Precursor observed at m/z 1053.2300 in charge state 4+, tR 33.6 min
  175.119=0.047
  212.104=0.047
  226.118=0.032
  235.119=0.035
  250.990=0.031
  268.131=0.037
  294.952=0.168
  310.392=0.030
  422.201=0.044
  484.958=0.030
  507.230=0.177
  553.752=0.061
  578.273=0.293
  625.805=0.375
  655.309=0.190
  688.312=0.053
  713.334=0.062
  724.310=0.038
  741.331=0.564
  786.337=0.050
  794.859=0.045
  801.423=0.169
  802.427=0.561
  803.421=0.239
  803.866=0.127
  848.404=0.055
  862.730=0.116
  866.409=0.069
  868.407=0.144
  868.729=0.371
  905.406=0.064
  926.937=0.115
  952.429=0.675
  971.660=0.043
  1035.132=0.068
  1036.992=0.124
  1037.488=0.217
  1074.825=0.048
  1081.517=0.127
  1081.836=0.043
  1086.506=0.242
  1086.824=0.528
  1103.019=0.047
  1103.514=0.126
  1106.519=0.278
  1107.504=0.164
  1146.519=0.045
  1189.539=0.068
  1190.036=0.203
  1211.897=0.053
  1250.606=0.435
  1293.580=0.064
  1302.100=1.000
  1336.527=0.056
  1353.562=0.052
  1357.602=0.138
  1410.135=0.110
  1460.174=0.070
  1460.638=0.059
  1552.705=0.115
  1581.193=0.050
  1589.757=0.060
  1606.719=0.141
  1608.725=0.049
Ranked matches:
#1 SNPHAAYPNPGPSTSQPQSSMGYSATSQQPPQYSHQTHR picked at isotope +1 (0.90)
Mods: none
Chemical formula: C178H262N56O62S
Calculated mass: 4207.8791 Da
Explained intensity: 60%
Cleavages seen: 12 of 38
From protein: Cyclin-dependent kinase 8 (CDK8, P49336)
Position in protein: 425-463
Organism: Homo sapiens
Precursor neutral mass: 4208.891 Da (M+1 peak)
What each peak is: 175.119 y1, 212.104 internal-NP, 226.118 internal-QP, 235.119 internal-PH, 507.230 b5, 553.752 b11 2+, 578.273 b6, 625.805 y10 2+, 713.334 a7, 724.310 b7-NH3, 741.331 b7, 794.859 b16-H2O 2+, 803.866 b16 2+, 868.407 y23 3+, 926.937 y16 2+, 952.429 b9, 1035.132 y28 3+, 1036.992 y18 2+, 1037.488 y18 2+ iso1, 1086.506 y30 3+, 1106.519 b11, 1189.539 y21 2+, 1190.036 y21 2+ iso1, 1250.606 y10, 1293.580 y23-NH3 2+, 1302.100 y23 2+, 1357.602 y24-NH3 2+, 1460.174 y26 2+, 1460.638 b15-H2O, 1606.719 b16

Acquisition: The analysed material came from Homo sapiens. The sample was digested using trypsin. Dissociation method: HCD.